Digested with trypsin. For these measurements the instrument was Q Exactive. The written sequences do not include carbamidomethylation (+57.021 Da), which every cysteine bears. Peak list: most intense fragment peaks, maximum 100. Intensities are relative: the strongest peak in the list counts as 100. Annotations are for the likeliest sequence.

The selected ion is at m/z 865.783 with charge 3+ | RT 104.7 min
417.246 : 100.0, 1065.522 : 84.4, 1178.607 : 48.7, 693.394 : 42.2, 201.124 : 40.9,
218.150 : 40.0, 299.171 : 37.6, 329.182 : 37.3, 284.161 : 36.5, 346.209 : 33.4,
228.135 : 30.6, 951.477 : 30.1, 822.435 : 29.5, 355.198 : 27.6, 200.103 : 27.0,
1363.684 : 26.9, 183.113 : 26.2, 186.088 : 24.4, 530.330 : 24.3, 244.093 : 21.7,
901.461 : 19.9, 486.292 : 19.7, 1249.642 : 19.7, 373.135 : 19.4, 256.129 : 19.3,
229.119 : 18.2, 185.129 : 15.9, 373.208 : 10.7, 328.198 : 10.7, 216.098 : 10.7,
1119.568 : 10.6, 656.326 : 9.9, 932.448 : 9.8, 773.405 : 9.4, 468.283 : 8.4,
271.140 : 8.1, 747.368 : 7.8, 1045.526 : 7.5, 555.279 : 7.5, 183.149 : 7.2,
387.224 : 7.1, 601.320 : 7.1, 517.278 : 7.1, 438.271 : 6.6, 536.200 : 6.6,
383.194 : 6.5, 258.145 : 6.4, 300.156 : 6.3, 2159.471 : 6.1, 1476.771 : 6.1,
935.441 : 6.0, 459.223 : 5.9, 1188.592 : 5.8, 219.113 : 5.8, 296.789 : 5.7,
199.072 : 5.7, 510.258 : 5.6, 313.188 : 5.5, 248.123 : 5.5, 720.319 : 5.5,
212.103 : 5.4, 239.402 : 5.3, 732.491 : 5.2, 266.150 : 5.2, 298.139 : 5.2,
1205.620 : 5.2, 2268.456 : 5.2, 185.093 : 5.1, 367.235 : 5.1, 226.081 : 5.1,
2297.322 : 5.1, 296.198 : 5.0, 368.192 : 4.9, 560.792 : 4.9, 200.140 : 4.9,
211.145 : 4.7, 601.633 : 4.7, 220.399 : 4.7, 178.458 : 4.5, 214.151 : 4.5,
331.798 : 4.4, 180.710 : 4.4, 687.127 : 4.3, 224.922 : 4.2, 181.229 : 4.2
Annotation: 417.246 y4, 1065.522 y9, 1178.607 y10, 693.394 y6, 201.124 b2, 218.150 y2, 299.171 int(AIN), 329.182 y3-NH3, 284.161 b3-H2O, 346.209 y3, 228.135 int(IN), 951.477 y8, 822.435 y7, 355.198 b4-H2O, 200.103 int(AQ), 1363.684 y12, 183.113 b2-H2O, 186.088 int(NA), 530.330 y5, 244.093 int(NE), 901.461 b9, 486.292 b5, 1249.642 y11, 373.135 int(NEE), 229.119 int(LD), 185.129 int(AL), 373.208 b4, 328.198 y3-H2O, 216.098 int(NE-CO), 1119.568 b11, 773.405 b8, 468.283 b5-H2O, 271.140 int(AQA), 387.224 int(TTAL), 601.320 b6, 536.200 int(NEEY), 300.156 int(ALD), 1476.771 y13, 219.113 int(FA), 313.188 int(IAQ), 226.081 int(NE-H2O), 200.140 y2-H2O
Ranking:
#1 VTTALDTAQFAINAINEEYIAQAK (0.99)
Matched intensity: 80% | Bonds covered: 18 of 23 | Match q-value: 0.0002 | Stretches of unproven order: V1-T2, T3-A4, T7-A8, F10-A11, A23-K24